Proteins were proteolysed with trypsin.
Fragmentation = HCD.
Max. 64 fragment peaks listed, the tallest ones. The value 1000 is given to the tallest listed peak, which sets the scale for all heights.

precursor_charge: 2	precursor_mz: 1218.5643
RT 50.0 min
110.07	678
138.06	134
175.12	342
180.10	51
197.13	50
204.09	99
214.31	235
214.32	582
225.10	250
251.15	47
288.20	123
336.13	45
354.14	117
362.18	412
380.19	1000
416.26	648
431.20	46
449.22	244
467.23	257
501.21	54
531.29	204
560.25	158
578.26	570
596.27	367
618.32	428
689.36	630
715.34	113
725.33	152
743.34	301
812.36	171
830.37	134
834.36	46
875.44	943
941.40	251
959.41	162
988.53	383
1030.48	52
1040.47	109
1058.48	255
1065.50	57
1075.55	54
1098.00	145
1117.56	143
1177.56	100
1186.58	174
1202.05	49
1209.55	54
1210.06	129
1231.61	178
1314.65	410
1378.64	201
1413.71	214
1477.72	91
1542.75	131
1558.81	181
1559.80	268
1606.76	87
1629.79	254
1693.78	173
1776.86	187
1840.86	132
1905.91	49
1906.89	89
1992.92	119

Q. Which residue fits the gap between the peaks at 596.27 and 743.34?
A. The step is 147.07; phenylalanine (F) has residue mass 147.07 and matches it.

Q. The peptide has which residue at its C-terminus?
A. Arginine (R).

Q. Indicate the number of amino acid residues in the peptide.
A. Residue count: 20.

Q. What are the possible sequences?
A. ELHSEFSEVM[Oxidation]NEIWASDQIR, secure, 99%

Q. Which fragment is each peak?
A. y1 at 175.12, y2 at 288.20, y3 at 416.26, y4 at 531.29, y5 at 618.32, y6 at 689.36, y7 at 875.44, y8 at 988.53, y9 at 1117.56, y10 at 1231.61, y11 at 1378.64, y12 at 1477.72, y13 at 1606.76, y14 at 1693.78, y15 at 1840.86, b3 at 380.19, b4 at 467.23, b5 at 596.27, b6 at 743.34, b7 at 830.37, b8 at 959.41, b9 at 1058.48, y11-CH4SO at 1314.65, y12-CH4SO at 1413.71, y13-CH4SO at 1542.75, y14-CH4SO at 1629.79, y15-CH4SO at 1776.86, y16-CH4SO at 1905.91, b3-H2O at 362.18, b4-H2O at 449.22, b5-H2O at 578.26, b6-H2O at 725.33, b7-H2O at 812.36, b8-H2O at 941.40, b9-H2O at 1040.47, a6 at 715.34, a9 at 1030.48, precursor-H2O++ at 1209.55, precursor-NH3++ at 1210.06, int(HS) at 225.10, int(LH) at 251.15, int(HSE-H2O) at 336.13, int(HSE) at 354.14, int(HSEF) at 501.21, H immonium at 110.07

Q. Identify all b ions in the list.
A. b3, b4, b5, b6, b7, b8 and b9.